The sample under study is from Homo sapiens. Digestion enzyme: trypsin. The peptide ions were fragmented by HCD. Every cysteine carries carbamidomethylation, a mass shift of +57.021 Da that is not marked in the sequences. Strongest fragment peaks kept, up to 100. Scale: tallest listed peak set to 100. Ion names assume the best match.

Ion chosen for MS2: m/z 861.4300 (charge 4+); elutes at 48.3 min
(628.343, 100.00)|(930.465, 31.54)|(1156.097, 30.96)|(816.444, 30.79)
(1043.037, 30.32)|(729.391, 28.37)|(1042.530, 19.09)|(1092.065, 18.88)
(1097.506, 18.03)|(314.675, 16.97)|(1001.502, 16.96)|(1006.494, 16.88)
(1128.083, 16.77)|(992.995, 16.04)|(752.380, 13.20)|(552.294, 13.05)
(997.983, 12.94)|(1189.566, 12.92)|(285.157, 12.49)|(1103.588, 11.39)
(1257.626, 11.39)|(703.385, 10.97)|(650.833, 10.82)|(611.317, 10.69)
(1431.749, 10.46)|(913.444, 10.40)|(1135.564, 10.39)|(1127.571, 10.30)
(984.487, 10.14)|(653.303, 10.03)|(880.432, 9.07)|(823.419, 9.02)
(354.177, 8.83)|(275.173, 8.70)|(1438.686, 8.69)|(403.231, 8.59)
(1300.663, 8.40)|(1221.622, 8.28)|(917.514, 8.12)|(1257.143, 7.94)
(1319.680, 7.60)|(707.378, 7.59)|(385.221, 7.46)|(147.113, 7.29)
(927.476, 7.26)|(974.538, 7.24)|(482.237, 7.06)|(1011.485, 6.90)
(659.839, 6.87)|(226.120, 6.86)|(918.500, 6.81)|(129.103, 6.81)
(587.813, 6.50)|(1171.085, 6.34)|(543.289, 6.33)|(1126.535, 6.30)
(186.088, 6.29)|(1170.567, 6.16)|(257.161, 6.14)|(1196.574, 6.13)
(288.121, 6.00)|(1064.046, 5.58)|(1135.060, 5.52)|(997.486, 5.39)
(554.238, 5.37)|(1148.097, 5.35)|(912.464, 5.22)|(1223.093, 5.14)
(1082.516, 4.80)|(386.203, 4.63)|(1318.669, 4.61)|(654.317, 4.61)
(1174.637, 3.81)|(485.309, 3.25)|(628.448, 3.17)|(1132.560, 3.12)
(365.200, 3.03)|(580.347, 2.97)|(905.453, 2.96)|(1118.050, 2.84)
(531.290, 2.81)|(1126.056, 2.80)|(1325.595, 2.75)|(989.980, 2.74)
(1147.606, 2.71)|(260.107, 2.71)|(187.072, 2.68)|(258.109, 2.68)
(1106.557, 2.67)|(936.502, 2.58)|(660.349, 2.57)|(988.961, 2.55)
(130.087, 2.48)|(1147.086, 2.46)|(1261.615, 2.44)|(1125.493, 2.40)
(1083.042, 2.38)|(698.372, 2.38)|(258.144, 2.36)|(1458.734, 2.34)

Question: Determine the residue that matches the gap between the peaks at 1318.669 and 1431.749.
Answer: Between the peaks lies a gap of 113.080, matching leucine or isoleucine (L/I), for which the residue mass is 113.084.

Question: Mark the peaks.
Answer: 129.103 (y1-H2O), 130.087 (y1-NH3), 147.113 (y1), 186.088 (AN internal), 187.072 (GE internal), 226.120 (PQ internal), 257.161 (y2-H2O), 258.109 (GEA internal), 258.144 (y2-NH3), 260.107 (AGM internal), 275.173 (y2), 288.121 (TGE internal), 314.675 (y5++), 354.177 (PQQ internal), 365.200 (y6++), 385.221 (y3-H2O), 386.203 (y3-NH3), 403.231 (y3), 482.237 (PQQQ internal), 485.309 (b5), 531.290 (y4), 543.289 (b11-H2O++), 552.294 (b11++), 554.238 (PSTHM internal), 587.813 (b12++), 611.317 (y5-NH3), 628.343 (y5), 650.833 (b14-H2O++), 659.839 (b14++), 703.385 (b7), 707.378 (b15-H2O++), 729.391 (y6), 905.453 (b28+++), 912.464 (y8-H2O), 913.444 (y8-NH3), 917.514 (b9), 927.476 (b19++), 930.465 (y8), 974.538 (b10), 984.487 (y9-NH3), 992.995 (b20++), 997.486 (y19-H2O++), 997.983 (y19-NH3++), 1001.502 (y9), 1006.494 (y19++), 1042.530 (b21++), 1043.037 (b21++ isotope), 1092.065 (b22++), 1103.588 (b11), 1106.557 (y21++), 1126.056 (y22-H2O++), 1126.535 (y22-NH3++), 1127.571 (b23++), 1132.560 (y10), 1135.060 (y22++), 1135.564 (y22++ isotope), 1147.086 (b24-H2O++), 1156.097 (b24++), 1170.567 (y23++), 1189.566 (y11), 1221.622 (b25++), 1257.143 (b26++), 1300.663 (b14-H2O), 1318.669 (b14), 1431.749 (b15), 1458.734 (y14)

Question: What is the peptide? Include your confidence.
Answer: KALATSMLTGEAGSLPSTHMVVAGMANSTPQQQK
Chance of being right: 0.90

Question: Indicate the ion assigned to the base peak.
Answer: You are looking at y5 at m/z 628.343, which corresponds to the last 5 residues (PQQQK), charge 1+.

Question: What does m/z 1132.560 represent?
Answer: The peak at m/z 1132.560 is assigned to y10, which represents the last 10 residues (MANSTPQQQK), charge 1+.

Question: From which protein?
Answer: BRCA2-interacting transcriptional repressor EMSY (EMSY, Q7Z589), residues 1173 to 1206.

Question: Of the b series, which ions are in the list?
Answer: b5, b7, b9, b10, b11, b12, b14, b15, b19, b20, b21, b22, b23, b24, b25, b26 and b28.